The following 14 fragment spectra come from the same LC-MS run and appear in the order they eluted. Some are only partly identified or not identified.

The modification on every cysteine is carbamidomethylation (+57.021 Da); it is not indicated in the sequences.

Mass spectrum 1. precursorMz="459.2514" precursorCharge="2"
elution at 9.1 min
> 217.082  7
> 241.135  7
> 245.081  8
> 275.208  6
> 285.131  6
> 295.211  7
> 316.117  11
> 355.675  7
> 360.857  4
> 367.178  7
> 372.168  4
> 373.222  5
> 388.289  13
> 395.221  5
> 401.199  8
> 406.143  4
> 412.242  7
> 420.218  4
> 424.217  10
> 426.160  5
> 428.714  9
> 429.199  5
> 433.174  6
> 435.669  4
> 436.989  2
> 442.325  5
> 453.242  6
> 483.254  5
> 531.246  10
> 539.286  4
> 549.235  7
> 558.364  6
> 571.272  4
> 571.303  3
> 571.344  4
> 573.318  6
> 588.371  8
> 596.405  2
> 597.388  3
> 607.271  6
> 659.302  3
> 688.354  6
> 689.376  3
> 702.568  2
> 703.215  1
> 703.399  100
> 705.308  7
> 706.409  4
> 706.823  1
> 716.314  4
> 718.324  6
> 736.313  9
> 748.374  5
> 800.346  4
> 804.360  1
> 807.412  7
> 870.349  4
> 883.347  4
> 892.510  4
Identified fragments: 588.371 is y6 | 703.399 is y7 | 429.199 is b4 | 571.344 is y6-NH3
Call: DVDVALASK (90%)
Bonds covered: 3 of 8
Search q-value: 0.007

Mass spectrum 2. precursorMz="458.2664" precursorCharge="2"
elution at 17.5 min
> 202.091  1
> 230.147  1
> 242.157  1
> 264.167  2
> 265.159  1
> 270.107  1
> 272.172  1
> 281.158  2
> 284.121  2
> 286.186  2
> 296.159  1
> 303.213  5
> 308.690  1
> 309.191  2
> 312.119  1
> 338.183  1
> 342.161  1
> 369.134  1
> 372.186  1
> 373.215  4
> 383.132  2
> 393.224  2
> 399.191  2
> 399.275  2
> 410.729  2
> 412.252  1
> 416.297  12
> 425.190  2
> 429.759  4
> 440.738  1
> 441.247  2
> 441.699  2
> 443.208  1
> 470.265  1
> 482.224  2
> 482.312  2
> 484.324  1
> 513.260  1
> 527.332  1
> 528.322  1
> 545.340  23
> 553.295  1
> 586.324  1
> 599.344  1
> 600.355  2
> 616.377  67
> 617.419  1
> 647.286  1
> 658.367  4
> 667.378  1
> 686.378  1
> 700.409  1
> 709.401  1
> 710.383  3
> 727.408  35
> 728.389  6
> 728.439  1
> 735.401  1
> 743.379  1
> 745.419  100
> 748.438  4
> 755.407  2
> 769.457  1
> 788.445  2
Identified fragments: 303.213 is y2 | 416.297 is y3 | 545.340 is y4 | 616.377 is y5 | 308.690 is y5++ | 745.419 is y6 | 373.215 is y6++ | 429.759 is y7++ | 286.186 is y2-NH3 | 399.275 is y3-NH3 | 527.332 is y4-H2O | 264.167 is y4-H2O++ | 599.344 is y5-NH3 | 727.408 is y6-H2O | 728.389 is y6-NH3 | 482.224 is b5-H2O
Call: GIEAEIKR (99%)
Bonds covered: 6 of 7
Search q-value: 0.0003

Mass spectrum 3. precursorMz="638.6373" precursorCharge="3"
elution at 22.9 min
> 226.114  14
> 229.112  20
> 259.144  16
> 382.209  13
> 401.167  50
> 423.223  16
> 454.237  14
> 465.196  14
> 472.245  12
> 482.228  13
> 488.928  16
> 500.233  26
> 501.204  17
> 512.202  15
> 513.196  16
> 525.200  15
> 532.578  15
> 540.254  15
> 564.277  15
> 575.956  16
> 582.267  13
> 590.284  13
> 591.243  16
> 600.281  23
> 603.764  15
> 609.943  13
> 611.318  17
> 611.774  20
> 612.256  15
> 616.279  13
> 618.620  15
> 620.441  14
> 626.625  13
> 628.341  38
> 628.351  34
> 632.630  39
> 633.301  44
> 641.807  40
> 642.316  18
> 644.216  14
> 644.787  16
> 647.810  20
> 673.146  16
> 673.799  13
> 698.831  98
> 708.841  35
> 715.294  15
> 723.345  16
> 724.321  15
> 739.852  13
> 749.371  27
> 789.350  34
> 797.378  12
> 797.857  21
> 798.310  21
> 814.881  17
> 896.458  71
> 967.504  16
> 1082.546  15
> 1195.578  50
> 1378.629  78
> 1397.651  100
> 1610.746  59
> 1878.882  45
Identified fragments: 628.341 is y6 | 814.881 is y16++ | 401.167 is b4 | 500.233 is b5 | 611.318 is y6-NH3 | 896.458 is y9-H2O | 967.504 is y10-H2O | 1195.578 is y12-H2O | 641.807 is y13-H2O++ | 1397.651 is y14-NH3 | 698.831 is y14-H2O++ | 1610.746 is y16-H2O | 482.228 is b5-H2O | 632.630 is p-H2O+++
Call: DGLDVNSNNAATNPNGVNK (60%)

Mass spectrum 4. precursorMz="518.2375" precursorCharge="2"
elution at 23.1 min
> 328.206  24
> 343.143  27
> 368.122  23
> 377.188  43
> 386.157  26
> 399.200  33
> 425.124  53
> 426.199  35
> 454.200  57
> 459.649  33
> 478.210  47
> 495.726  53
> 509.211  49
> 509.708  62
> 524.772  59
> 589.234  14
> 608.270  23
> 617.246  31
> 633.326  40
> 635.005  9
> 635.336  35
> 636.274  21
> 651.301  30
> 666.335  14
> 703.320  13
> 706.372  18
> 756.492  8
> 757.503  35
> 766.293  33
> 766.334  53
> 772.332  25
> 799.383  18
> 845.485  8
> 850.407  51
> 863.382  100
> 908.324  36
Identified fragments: 651.301 is y5 | 766.334 is y6 | 863.382 is y7 | 799.383 is y7-CH4SO
Call: TAPDLM[Oxidation]DEK (90%)
Bonds covered: 3 of 8
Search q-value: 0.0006

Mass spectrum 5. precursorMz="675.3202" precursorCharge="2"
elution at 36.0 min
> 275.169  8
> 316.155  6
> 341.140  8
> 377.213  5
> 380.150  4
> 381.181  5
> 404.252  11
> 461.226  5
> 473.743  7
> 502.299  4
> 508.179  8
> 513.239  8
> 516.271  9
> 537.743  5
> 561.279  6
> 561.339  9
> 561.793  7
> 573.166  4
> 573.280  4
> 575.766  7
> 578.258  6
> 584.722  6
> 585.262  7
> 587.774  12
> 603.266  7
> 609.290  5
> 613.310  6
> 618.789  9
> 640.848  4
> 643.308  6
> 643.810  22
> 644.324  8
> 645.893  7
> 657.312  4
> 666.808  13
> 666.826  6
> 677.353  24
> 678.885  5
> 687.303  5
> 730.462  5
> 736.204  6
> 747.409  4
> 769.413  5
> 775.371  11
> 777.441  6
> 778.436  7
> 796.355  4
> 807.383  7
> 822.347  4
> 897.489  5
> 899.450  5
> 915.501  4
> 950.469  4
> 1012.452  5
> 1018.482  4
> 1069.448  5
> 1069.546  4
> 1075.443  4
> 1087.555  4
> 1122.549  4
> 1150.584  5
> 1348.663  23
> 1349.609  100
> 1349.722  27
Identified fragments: 275.169 is y3 | 502.299 is y5 | 778.436 is y7 | 915.501 is y8 | 1087.555 is y10 | 1075.443 is b9 | 1069.546 is y10-H2O | 609.290 is y11-NH3++ | 508.179 is b5-CH4SO | 643.308 is p-CH4SO++ | 666.808 is p-NH3++ | 1349.609 is p
Call: DM[Oxidation]GDHYLLNGAK (90%)
Bonds covered: 5 of 11
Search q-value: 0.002

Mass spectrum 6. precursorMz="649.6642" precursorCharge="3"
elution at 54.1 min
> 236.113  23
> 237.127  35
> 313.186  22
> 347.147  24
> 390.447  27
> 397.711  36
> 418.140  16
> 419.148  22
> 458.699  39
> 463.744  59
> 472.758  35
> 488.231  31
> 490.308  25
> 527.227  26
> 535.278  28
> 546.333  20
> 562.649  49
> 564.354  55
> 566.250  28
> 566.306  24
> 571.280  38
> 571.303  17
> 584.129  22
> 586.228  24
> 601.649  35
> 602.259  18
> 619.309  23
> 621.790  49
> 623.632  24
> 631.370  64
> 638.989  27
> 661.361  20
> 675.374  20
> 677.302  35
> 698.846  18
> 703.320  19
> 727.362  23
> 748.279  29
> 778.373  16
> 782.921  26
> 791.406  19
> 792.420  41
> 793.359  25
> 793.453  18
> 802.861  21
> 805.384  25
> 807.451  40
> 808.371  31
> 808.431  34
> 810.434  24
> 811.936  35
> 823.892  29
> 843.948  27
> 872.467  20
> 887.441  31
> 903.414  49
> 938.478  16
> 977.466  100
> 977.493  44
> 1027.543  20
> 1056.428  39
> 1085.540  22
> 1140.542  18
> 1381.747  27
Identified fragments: 631.370 is y6 | 791.406 is y7 | 977.466 is y9 | 1140.542 is y10 | 564.354 is b5 | 807.451 is b7 | 903.414 is y8-NH3 | 546.333 is b5-H2O | 661.361 is b6-NH3 | 418.140 is int. GECA
Call: VHLTLNEYGECAALTQK (90%)
Bonds covered: 5 of 16
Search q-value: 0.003

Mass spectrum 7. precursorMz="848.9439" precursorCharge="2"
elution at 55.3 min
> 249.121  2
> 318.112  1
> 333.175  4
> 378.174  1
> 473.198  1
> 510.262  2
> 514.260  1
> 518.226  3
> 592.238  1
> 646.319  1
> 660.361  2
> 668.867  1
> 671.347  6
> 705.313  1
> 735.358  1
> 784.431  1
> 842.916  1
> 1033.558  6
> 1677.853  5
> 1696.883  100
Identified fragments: 333.175 is y3 | 660.361 is y6 | 1033.558 is y9 | 784.431 is y14++ | 518.226 is b5-H2O | 646.319 is b6-H2O | 510.262 is b9-H2O++ | 249.121 is a2 | 1696.883 is p
Call: EFSATKPYIVIDGEK (90%)
Bonds covered: 4 of 14
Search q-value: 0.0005

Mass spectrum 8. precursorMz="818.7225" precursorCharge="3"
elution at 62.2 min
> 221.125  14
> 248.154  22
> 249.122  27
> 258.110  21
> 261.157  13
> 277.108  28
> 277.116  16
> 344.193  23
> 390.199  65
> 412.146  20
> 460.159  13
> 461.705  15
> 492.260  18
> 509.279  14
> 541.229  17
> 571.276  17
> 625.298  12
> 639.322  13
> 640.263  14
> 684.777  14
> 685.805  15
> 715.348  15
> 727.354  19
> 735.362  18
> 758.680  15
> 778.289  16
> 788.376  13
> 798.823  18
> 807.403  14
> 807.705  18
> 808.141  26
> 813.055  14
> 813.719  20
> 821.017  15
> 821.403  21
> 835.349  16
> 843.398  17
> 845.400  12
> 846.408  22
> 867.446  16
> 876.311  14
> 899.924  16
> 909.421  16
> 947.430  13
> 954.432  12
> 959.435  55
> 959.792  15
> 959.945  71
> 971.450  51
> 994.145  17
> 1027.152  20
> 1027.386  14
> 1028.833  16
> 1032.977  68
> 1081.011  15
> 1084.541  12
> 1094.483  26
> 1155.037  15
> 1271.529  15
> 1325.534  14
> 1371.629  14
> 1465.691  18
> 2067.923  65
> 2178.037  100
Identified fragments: 248.154 is y2 | 571.276 is y5 | 843.398 is y8 | 971.450 is y9 | 1084.541 is y10 | 959.435 is y18++ | 1032.977 is y19++ | 2178.037 is y20 | 277.116 is b2 | 390.199 is b3 | 1271.529 is b11 | 954.432 is y9-NH3 | 899.924 is y17-H2O++ | 1081.011 is y20-NH3++ | 1465.691 is b13-H2O | 249.122 is a2 | 813.055 is p-NH3+++ | 959.945 is y18++ iso1
Call: FELFTSSSEENVIQGSQEGHTK (90%)
Bonds covered: 9 of 21
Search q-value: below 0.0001

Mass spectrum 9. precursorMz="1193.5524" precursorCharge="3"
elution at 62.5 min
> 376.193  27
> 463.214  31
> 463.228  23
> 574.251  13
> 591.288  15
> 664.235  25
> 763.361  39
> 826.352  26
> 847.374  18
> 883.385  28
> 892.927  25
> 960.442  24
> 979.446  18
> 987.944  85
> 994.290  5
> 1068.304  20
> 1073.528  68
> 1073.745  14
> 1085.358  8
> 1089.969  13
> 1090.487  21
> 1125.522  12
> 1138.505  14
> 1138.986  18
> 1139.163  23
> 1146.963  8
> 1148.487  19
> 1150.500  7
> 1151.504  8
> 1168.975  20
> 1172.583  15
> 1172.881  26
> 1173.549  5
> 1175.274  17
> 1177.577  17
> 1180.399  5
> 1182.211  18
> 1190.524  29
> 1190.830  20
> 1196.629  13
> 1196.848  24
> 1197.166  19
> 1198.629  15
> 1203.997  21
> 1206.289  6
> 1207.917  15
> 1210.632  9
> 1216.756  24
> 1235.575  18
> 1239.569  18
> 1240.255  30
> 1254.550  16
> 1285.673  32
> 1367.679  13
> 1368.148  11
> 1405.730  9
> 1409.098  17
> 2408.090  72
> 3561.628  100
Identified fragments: 376.193 is y4 | 463.228 is y5 | 591.288 is y6 | 763.361 is y8 | 1150.500 is y12 | 987.944 is y20++ | 1089.969 is y22++ | 847.374 is b8 | 960.442 is b9 | 1073.528 is b10 | 1172.583 is b11 | 1285.673 is b12 | 574.251 is y6-NH3 | 979.446 is y20-NH3++ | 1138.986 is y23-NH3++ | 1151.504 is y12 iso1
Call: AIGQSNEM[Oxidation]LIVIDGM[Oxidation]PINNGNNTNDGTTAQSSGGR (90%)
Bonds covered: 12 of 34
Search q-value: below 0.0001

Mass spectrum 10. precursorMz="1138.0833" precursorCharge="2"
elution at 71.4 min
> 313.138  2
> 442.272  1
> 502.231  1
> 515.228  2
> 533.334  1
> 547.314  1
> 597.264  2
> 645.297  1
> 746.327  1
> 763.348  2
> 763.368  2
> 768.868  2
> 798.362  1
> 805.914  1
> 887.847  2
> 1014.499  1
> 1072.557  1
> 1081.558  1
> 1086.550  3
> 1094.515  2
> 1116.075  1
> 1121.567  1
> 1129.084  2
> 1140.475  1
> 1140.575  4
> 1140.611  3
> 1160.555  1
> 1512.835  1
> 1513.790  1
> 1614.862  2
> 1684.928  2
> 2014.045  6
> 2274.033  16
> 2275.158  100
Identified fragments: 533.334 is y5 | 1512.835 is y14 | 1684.928 is y16 | 2014.045 is y19 | 763.348 is b7 | 1094.515 is b10 | 1014.499 is b19++ | 1072.557 is y20-NH3++ | 746.327 is b7-NH3 | 1129.084 is p-H2O++
Call: NFPTMATPSFVANHNLSVVTK (90%)
Bonds covered: 6 of 20
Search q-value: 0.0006

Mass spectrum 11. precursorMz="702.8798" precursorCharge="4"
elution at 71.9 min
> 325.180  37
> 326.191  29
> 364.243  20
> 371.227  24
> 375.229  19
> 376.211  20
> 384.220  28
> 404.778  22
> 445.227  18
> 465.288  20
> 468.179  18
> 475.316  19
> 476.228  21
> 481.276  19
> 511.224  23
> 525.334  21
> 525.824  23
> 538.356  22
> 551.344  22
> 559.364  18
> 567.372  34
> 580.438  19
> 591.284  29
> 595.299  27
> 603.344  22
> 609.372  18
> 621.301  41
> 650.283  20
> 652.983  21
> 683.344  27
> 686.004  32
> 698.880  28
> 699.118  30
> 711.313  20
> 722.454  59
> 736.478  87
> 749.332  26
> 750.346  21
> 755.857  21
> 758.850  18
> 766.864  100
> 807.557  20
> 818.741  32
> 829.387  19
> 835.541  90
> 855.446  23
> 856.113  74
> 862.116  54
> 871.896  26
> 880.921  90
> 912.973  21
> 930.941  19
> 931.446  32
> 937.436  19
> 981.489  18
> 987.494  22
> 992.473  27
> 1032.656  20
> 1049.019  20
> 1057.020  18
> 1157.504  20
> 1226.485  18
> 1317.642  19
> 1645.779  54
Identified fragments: 603.344 is y5 | 766.864 is y14++ | 1645.779 is y15 | 930.941 is y17++ | 987.494 is y18++ | 818.741 is y23+++ | 736.478 is b7 | 835.541 is b8 | 525.334 is b10++ | 871.896 is y16-NH3++ | 1057.020 is y20-NH3++ | 1032.656 is b10-NH3 | 371.227 is int. GVLT | 481.276 is int. PNIGV | 931.446 is y17++ iso1
Call: IIKPNIGVLTNIGSAHDEGFENLTQK (90%)
Bonds covered: 8 of 25
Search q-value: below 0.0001

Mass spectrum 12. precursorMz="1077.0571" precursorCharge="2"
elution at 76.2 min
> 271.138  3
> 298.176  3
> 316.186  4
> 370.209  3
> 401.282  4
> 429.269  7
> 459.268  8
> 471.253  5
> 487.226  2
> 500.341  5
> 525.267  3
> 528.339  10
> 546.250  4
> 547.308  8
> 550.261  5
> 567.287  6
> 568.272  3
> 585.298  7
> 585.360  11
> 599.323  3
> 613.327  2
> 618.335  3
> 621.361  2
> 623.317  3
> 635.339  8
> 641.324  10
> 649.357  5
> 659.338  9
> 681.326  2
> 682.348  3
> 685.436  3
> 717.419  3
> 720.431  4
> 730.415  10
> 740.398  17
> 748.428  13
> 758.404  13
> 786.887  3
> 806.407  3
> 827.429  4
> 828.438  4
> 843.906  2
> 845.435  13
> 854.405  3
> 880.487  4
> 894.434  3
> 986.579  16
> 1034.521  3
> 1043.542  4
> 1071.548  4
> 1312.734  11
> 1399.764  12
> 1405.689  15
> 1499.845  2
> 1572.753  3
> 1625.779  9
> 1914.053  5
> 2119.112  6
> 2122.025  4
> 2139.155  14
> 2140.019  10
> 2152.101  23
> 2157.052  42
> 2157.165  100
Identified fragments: 1405.689 is y12 | 1625.779 is y14 | 316.186 is b3 | 429.269 is b4 | 528.339 is b5 | 585.360 is b6 | 748.428 is b7 | 854.405 is y15-NH3++ | 298.176 is b3-H2O | 730.415 is b7-H2O | 500.341 is a5 | 720.431 is a7
Call: TTLIVGYPGETQEDFEILK (90%)
Bonds covered: 5 of 18
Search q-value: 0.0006

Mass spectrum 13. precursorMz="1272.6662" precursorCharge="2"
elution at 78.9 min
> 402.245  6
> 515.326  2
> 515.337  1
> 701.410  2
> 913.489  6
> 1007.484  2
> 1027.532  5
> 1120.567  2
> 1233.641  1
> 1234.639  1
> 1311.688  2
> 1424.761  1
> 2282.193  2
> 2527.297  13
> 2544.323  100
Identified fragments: 402.245 is y4 | 515.326 is y5 | 701.410 is y6 | 913.489 is y8 | 1027.532 is y9 | 1311.688 is y12 | 1424.761 is y13 | 2282.193 is y21 | 1007.484 is b9 | 1120.567 is b10 | 1233.641 is b11 | 2544.323 is p | 1234.639 is b11 iso1
Call: YVINTSTNNIIGNINPDWIGGIR (90%)
Bonds covered: 9 of 22
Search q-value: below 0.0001

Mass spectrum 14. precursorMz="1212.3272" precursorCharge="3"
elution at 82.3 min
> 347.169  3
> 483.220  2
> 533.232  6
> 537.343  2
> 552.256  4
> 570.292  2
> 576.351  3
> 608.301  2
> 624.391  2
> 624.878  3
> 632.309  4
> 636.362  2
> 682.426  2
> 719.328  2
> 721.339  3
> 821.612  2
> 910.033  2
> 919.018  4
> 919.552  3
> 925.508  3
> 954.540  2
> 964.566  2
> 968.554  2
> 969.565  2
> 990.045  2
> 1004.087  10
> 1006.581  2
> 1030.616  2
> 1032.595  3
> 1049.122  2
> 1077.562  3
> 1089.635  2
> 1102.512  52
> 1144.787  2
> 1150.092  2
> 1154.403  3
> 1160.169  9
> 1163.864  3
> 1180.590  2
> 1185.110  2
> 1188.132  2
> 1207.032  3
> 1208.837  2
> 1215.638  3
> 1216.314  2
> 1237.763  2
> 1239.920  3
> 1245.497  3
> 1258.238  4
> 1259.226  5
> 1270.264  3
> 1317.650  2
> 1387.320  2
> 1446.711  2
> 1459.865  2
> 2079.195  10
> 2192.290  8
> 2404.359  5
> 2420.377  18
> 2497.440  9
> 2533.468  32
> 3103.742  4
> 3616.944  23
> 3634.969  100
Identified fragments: 347.169 is y3 | 533.232 is y5 | 632.309 is y6 | 719.328 is y7 | 1102.512 is y11 | 608.301 is y12++ | 1077.562 is y22++ | 1185.110 is y25++ | 919.018 is b19++ | 968.554 is b20++ | 1004.087 is b21++ | 1160.169 is b24++ | 2420.377 is b25 | 2533.468 is b26 | 624.878 is b12-H2O++ | 910.033 is b19-H2O++ | 1258.238 is b26-H2O++ | 3634.969 is p | 570.292 is int. PGTQSV
Call: VSVLKPLDIVTTAGSAGNIVAALQTLPGTQSVGEDGR (90%)
Bonds covered: 12 of 36
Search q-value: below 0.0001

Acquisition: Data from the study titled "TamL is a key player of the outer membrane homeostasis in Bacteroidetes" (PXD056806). The origin of the sample is Flavobacterium johnsoniae. Experimental condition: medium: CYE medium. The protease used was trypsin. The instrument in this experiment was timsTOF Pro.